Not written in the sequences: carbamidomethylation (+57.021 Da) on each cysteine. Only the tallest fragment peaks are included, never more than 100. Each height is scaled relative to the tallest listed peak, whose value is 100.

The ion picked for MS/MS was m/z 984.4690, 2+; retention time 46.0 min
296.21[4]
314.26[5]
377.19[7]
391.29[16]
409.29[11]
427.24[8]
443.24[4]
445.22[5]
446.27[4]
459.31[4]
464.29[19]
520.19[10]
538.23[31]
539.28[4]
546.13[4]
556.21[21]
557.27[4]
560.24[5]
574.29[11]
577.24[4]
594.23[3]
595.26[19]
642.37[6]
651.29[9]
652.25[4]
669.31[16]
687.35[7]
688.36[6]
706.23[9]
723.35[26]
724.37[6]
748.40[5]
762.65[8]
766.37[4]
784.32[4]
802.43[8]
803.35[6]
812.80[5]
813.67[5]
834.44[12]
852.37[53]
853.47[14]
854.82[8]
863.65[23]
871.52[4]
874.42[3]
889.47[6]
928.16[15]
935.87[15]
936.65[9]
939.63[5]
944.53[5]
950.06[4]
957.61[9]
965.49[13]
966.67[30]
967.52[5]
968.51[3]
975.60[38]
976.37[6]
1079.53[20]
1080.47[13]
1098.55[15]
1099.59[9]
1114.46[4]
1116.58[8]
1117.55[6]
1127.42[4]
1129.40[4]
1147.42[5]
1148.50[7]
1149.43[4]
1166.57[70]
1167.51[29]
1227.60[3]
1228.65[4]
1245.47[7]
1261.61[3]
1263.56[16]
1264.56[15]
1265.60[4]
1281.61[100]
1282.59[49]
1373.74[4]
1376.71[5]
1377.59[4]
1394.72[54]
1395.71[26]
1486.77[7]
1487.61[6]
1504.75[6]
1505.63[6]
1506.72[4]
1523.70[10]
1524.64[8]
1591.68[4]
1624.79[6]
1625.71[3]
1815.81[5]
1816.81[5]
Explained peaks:
* 377.19 = y(3)
* 464.29 = y(4)
* 595.26 = y(5)
* 723.35 = y(6)
* 852.37 = y(7)
* 965.49 = y(8)
* 1079.53 = y(9)
* 1166.57 = y(10)
* 1281.61 = y(11)
* 1394.72 = y(12)
* 1523.70 = y(13)
* 1624.79 = y(14)
* 863.65 = y(15)²⁺
* 445.22 = b(4)
* 574.29 = b(5)
* 687.35 = b(6)
* 802.43 = b(7)
* 889.47 = b(8)
* 1116.58 = b(10)
* 1245.47 = b(11)
* 1373.74 = b(12)
* 1504.75 = b(13)
* 1591.68 = b(14)
* 1815.81 = b(16)
* 577.24 = y(5)-H2O
* 834.44 = y(7)-H2O
* 1148.50 = y(10)-H2O
* 1263.56 = y(11)-H2O
* 1376.71 = y(12)-H2O
* 1505.63 = y(13)-H2O
* 427.24 = b(4)-H2O
* 556.21 = b(5)-H2O
* 669.31 = b(6)-H2O
* 784.32 = b(7)-H2O
* 871.52 = b(8)-H2O
* 1098.55 = b(10)-H2O
* 1227.60 = b(11)-H2O
* 1228.65 = b(11)-NH3
* 1486.77 = b(13)-H2O
* 975.60 = parent-H2O²⁺
* 724.37 = y(6) M+1
* 853.47 = y(7) M+1
* 1080.47 = y(9) M+1
* 1099.59 = b(10)-H2O M+1
* 1117.55 = b(10) M+1
* 1149.43 = y(10)-H2O M+1
* 1167.51 = y(10) M+1
* 1282.59 = y(11) M+1
* 1395.71 = y(12) M+1
* 1524.64 = y(13) M+1
* 1625.71 = y(14) M+1
* 1816.81 = b(16) M+1
Peptide matches: {"ELTTEIDSNIEQMSSHK[+6.0201]": "99%"}
Modified residues: a heavy SILAC label on K17 | Formula: C74[13C]6H132N22O33S | Precursor mass error: -0.7 ppm | Explained intensity: 71% | Protein match: Keratin, type I cytoskeletal 10 (Krt10, P02535) | Location: 344-360 | Order taken from the database: E1-L2, S15-H16

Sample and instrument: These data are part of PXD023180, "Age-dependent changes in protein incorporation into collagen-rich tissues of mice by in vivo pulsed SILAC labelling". Sample: Mus musculus. Sample details: treatment: pulsed SILAC heavy lysine diet. The peptides result from digestion with trypsin. The fragmentation method was CID. MS2 resolution: low (0.5 m/z tolerance).